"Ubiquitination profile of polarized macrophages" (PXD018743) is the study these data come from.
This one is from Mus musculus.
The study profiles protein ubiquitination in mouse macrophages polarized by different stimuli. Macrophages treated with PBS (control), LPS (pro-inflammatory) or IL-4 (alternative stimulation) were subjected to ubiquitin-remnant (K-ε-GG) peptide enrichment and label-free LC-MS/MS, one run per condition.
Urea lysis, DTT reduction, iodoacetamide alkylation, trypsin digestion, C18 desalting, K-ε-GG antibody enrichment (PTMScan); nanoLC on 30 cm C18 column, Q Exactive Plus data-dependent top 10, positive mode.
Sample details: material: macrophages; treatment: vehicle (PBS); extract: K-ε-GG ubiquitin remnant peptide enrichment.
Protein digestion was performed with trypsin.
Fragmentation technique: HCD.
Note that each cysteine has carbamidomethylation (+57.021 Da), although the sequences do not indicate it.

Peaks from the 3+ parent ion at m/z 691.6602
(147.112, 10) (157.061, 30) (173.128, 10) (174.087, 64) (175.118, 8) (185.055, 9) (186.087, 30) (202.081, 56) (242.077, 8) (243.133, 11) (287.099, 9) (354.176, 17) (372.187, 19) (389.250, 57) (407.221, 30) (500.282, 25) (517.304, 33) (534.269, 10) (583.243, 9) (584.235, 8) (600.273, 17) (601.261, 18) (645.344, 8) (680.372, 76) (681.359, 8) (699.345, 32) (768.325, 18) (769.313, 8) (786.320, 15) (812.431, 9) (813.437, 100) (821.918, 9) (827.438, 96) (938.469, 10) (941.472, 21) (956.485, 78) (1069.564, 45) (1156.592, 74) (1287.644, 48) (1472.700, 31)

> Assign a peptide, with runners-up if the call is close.
1) NSGGDGLGQMSLEFYQK(gg)K - 99%

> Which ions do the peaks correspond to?
147.112 y1 | 174.087 a2 | 185.055 b2-NH3 | 186.087 int GQ | 202.081 b2 | 242.077 b3-NH3 | 243.133 int LE | 287.099 int GGDG | 389.250 y2 | 500.282 y3-NH3 | 517.304 y3 | 583.243 b7-H2O | 584.235 b7-NH3 | 601.261 b7 | 680.372 y4 | 699.345 y10-H2O^2 | 768.325 b9-H2O | 769.313 b9-NH3 | 821.918 y13^2 | 827.438 y5 | 938.469 y6-H2O | 956.485 y6 | 1069.564 y7 | 1156.592 y8 | 1287.644 y9 | 1472.700 y11

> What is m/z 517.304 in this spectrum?
Ion y3 is the peak at m/z 517.304: the last 3 residues (QKK), charge 1+.

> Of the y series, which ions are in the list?
y1, y2, y3, y4, y5, y6, y7, y8, y9, y11 and y13.

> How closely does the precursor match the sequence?
The theoretical value, m/z 691.6617, yields a relative error of -2.2 ppm.

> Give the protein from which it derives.
Autophagy-related protein 101 (Atg101, Q9D8Z6), residues 89 to 106.